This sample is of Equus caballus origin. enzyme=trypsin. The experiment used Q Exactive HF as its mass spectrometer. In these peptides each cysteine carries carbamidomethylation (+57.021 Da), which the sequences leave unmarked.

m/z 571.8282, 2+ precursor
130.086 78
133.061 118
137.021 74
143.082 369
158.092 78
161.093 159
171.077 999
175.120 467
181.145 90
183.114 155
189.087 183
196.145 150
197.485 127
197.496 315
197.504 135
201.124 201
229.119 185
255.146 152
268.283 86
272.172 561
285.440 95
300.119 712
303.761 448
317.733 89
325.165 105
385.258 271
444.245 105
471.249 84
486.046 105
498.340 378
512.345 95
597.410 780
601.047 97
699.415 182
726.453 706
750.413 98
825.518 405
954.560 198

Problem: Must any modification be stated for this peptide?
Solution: Modifications to report: none.

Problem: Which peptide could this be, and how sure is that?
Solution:
1. STEVEVLLPR	99%

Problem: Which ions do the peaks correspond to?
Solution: y1-NH3+ at 158.09 | a2+ at 161.09 | b2-H2O+ at 171.08 | y1+ at 175.12 | b2+ at 189.09 | int. EV-CO at 201.12 | int. EV at 229.12 | y2-NH3+ at 255.15 | y2+ at 272.17 | b3-H2O+ at 300.12 | y3+ at 385.26 | y4+ at 498.34 | y5+ at 597.41 | y6+ at 726.45 | y7+ at 825.52 | y8+ at 954.56

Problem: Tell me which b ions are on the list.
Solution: b2.

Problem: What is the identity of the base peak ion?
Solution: m/z 171.077 is due to b2-H2O+, that is, the first 2 residues (ST), charge 1+ after loss of water.

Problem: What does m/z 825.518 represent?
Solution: The peak at m/z 825.518 belongs to y7+, i.e. the last 7 residues (VEVLLPR), charge 1+.